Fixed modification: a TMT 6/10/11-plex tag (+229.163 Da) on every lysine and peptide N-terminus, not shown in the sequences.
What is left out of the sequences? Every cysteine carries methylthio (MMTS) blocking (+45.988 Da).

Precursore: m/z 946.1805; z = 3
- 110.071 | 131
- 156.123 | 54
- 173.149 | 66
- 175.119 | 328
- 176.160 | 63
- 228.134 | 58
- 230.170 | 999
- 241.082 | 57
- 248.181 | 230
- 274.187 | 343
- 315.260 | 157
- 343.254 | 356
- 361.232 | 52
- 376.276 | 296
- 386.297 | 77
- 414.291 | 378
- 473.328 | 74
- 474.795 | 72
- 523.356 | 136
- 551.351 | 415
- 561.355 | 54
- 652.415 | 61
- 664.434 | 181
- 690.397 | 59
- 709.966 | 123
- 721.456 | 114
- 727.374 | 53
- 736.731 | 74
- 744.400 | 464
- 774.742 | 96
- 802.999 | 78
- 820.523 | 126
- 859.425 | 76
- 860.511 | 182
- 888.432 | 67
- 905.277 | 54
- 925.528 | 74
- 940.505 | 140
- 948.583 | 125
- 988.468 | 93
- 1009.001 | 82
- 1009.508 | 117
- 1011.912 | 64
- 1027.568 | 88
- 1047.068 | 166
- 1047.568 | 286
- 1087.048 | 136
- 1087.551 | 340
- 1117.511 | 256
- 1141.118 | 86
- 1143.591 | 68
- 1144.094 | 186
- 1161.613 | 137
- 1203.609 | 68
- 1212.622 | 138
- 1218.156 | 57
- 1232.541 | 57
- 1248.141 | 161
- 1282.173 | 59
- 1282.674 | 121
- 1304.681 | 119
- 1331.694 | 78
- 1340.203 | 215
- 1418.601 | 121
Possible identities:
1) LAHLGVQIKGEDEEDNNLEVR (prob. 99%)
PTMs: only the fixed ones | Formula: C116[13C]8H204N32[15N]2O41 | Cleavages seen: 16 of 20 | From protein: Dolichyl-diphosphooligosaccharide--protein glycosyltransferase subunit 1 (Rpn1, Q91YQ5) | Protein positions: 82-102 | Measured neutral mass: 2835.520 Da | Residues the ladder does not order: G10-E11, N16-E19
Explained peaks: 110.07 is imm. H; 175.12 is y1; 228.13 is internal VQ; 230.17 is cleaved tag; 274.19 is y2; 315.26 is a1; 343.25 is b1; 361.23 is b5^2; 386.30 is a2; 414.29 is b2; 474.80 is b7^2; 523.36 is a3; 551.35 is b3; 664.43 is b4; 709.97 is b9^2; 721.46 is b5; 727.37 is y6-NH3; 744.40 is y6; 803.00 is b11^2; 820.52 is b6; 859.43 is y7; 860.51 is b12^2; 888.43 is y13^2; 940.51 is parent-NH3^3; 948.58 is b7; 988.47 is y8; 1009.00 is y15^2; 1009.51 is y15^2+i; 1047.07 is b15^2; 1047.57 is b15^2+i; 1087.05 is y17^2; 1087.55 is y17^2+i; 1117.51 is y9; 1143.59 is y18^2; 1203.61 is y19-NH3^2; 1232.54 is y10; 1282.17 is b19^2; 1282.67 is b19^2+i; 1418.60 is y12

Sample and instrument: Organism of origin: Mus musculus. The sample: strain: C57BL/6J; material: quadriceps muscle; extract: TiO2 phosphopeptide enrichment (acetyl-lysine flow-through); sex: male; mixed groups: young, aged, aged + Corylin, pooled reference. Proteins were subjected to digestion with trypsin. Mass spectrometer: Orbitrap Fusion Lumos.